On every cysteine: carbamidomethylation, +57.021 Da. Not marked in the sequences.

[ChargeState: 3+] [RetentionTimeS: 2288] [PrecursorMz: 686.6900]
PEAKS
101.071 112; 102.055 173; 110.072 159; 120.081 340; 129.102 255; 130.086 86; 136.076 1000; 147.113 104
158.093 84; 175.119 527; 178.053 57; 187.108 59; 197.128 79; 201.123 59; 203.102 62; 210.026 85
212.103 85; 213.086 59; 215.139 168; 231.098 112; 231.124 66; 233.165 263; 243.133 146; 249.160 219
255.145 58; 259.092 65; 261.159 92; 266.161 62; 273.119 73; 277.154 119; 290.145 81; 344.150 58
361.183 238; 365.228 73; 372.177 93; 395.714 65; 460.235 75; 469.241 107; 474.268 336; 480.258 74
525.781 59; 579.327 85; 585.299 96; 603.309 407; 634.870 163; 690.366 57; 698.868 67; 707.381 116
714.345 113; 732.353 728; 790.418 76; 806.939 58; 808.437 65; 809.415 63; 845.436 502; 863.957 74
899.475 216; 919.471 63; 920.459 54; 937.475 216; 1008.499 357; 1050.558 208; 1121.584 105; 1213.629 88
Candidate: KHVDVQTELYLEEIADR
Conf.: 99%
Also possible: none in contention
Mods: none
Calculated mass: 2057.0429 Da
Precursor error: +2.5 ppm
Cleavages seen: 15 of 16
Source protein: Radial spoke head protein 3 homolog (RSPH3, Q86UC2)
Taxon: Homo sapiens
Observed mass: 2057.048 Da
Stretches of unproven order: K1-H2
Peak labels: y(1) 175.119, y(2) 290.145, y(3) 361.183, y(4) 474.268, y(5) 603.309, y(6) 732.353, y(7) 845.436, y(8) 1008.499, y(9) 1121.584, b(2) 266.161, b(3) 365.228, b(4) 480.258, b(5) 579.327, b(6) 707.381, b(7) 808.437, b(8) 937.475, b(8)²⁺ 469.241, b(9) 1050.558, b(9)²⁺ 525.781, b(10) 1213.629, y(1)-NH3 158.093, y(2)-NH3 273.119, y(5)-H2O 585.299, y(6)-H2O 714.345, b(7)-H2O 790.418, b(7)-H2O²⁺ 395.714, b(8)-H2O 919.471, b(8)-H2O²⁺ 460.235, int(TE-CO) 203.102, int(TE-H2O) 213.086, int(EL-CO) 215.139, int(TE) 231.098, int(EL) 243.133, int(LY-CO) 249.160, int(EE) 259.092, int(LY) 277.154, int(LEE) 372.177, imm(Q) 101.071, imm(E) 102.055, imm(H) 110.072, imm(Y) 136.076

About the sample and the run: Derived from Homo sapiens. Recorded for this sample: material: ejaculated spermatozoa. The sample was digested using trypsin. Fragmentation was carried out by HCD.